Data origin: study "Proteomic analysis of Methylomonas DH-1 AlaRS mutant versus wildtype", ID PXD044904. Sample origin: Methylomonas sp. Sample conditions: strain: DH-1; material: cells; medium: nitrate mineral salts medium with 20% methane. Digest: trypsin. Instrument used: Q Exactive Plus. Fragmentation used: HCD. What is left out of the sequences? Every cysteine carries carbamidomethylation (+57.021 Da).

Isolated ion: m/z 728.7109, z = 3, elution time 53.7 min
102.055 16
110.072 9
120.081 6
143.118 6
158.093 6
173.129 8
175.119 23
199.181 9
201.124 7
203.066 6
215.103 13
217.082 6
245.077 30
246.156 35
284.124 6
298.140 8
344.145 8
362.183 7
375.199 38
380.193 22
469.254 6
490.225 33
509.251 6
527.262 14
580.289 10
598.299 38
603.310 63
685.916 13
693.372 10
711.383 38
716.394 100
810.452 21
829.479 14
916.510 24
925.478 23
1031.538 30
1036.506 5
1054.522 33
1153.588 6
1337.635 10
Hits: {"ELHFAIVDEVDSILIDEAR": 0.99}
Mods: none; Formula: C97H154N24O33; Calculated monoisotopic mass: 2183.1110 Da; Mass error: -0.1 ppm; Explained intensity: 94%; Bonds covered: 16 of 18; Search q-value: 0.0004; From protein: Protein translocase subunit SecA (secA, A0A177NKW1); Residues: 202-220; Precursor neutral mass: 2183.111 Da; Order not fixed by the main ion series: E1-H3
Peak assignments:
a1 102.055
immonium H 110.072
immonium F 120.081
y1-17 158.093
SI-28 internal 173.129
y1 175.119
SI internal 201.124
DS internal 203.066
VD internal 215.103
DE-28 internal 217.082
DE internal 245.077
y2 246.156
VDE internal 344.145
b3-18 362.183
y3 375.199
b3 380.193
LHFA internal 469.254
y4 490.225
b4-18 509.251
b4 527.262
b5-18 580.289
b5 598.299
y5 603.310
b6-18 693.372
b6 711.383
y6 716.394
b7 810.452
y7 829.479
y8 916.510
b8 925.478
y9 1031.538
b9-18 1036.506
b9 1054.522
b10 1153.588
b12-18 1337.635